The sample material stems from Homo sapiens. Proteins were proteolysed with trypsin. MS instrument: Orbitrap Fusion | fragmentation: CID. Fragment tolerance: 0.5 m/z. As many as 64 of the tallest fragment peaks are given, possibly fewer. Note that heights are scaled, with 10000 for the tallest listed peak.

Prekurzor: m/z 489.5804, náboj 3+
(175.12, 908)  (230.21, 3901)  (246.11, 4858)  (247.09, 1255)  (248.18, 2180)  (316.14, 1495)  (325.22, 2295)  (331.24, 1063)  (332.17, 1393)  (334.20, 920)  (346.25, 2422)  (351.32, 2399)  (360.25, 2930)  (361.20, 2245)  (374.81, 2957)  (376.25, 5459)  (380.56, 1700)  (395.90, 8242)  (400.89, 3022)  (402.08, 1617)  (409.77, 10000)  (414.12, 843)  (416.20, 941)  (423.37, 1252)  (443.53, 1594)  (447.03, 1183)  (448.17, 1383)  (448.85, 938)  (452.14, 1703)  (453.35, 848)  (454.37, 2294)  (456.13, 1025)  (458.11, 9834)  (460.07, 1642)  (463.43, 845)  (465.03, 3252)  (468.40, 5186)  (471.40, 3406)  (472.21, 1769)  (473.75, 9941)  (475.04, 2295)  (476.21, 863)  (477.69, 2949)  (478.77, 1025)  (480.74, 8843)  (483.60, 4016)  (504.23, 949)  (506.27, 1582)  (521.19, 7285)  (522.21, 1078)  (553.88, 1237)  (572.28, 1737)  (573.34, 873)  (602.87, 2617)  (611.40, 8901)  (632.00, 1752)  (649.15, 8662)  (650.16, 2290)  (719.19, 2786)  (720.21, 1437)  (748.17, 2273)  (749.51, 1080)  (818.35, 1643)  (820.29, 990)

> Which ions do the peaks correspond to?
175.12,y1 +R
246.11,y2 +A
521.19,y4 +C(cam)D
649.15,y5 +Q
325.22,y5^2+
748.17,y6 +V
374.81,y6^2+
448.17,y7^2+ +F
414.12,b2 +(tmt)-PS
471.40,b3 +G
572.28,b4 +T
360.25,b5^2+ +F
818.35,b6 +V
409.77,b6^2+
473.75,b7^2+ +Q
553.88,b8^2+ +C(cam)
611.40,b9^2+ +D
400.89,b6-H2O^2+
483.60,p-H2O^3+
522.21,y4 iso1
573.34,b4 iso1
650.16,y5 iso1

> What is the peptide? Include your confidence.
(tmt)-PSGTFVQC(cam)DAR
ID confidence: 0.99

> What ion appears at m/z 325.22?
For m/z 325.22, the assignment is y5^2+: the last 5 residues (QCDAR), charge 2+.

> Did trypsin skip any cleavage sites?
No.

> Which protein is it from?
Proteasome subunit alpha type-5 (PSMA5, P28066), residues 158 to 168.

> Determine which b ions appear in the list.
b2, b3, b4, b5, b6, b7, b8 and b9.